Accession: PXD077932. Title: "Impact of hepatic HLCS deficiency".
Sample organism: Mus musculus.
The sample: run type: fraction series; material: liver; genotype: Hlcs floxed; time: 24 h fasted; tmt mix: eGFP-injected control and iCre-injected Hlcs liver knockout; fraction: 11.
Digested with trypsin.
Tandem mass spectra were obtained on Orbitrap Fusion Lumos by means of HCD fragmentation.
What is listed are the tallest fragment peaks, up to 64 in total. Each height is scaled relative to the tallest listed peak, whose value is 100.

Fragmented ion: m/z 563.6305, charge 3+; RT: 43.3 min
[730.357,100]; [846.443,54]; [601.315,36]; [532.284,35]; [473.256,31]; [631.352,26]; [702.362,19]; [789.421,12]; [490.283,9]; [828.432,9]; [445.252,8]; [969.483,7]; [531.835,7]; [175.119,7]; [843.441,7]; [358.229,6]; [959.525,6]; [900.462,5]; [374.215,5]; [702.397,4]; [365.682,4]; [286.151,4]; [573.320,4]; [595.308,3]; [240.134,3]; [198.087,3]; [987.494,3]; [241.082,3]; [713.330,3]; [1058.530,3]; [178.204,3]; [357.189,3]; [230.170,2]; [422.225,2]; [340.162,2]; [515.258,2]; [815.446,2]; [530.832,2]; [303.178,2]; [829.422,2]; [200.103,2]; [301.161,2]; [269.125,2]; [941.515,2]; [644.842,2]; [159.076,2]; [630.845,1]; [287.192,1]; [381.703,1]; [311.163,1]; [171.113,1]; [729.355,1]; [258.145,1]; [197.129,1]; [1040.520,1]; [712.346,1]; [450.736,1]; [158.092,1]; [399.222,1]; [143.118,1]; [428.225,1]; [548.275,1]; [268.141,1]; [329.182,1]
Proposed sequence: (tmt)-GADQEIGSAVSAAQR
Estimated probability: 99%
Could also be: none
Formula: C66[13C]4H118N21[15N]O26; Mass error: +0.3 ppm; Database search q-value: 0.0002; From protein: Translation initiation factor eIF2B subunit delta (Eif2b4, Q61749); Observed mass: 1687.870 Da
Peak assignments:
730.357: b5
846.443: y9
601.315: b4
532.284: y5
473.256: b3
631.352: y6
702.362: a5
789.421: y8
828.432: y9-H2O
445.252: y4
969.483: b8-H2O
175.119: y1
843.441: b6
358.229: b2
959.525: y10
900.462: b7
374.215: y3
702.397: y7
286.151: y2-NH3
573.320: a4
240.134: IGS-H2O internal
987.494: b8
713.330: b5-NH3
1058.530: b9
357.189: y3-NH3
230.170: whole tag
515.258: y5-NH3
815.446: a6
303.178: y2
829.422: y9-NH3
200.103: AQ internal
941.515: y10-H2O
159.076: SA internal
287.192: b1
171.113: IG internal
258.145: IGS internal
1040.520: b9-H2O
712.346: b5-H2O
158.092: y1-NH3
143.118: IG-CO internal
428.225: y4-NH3
329.182: IGSA internal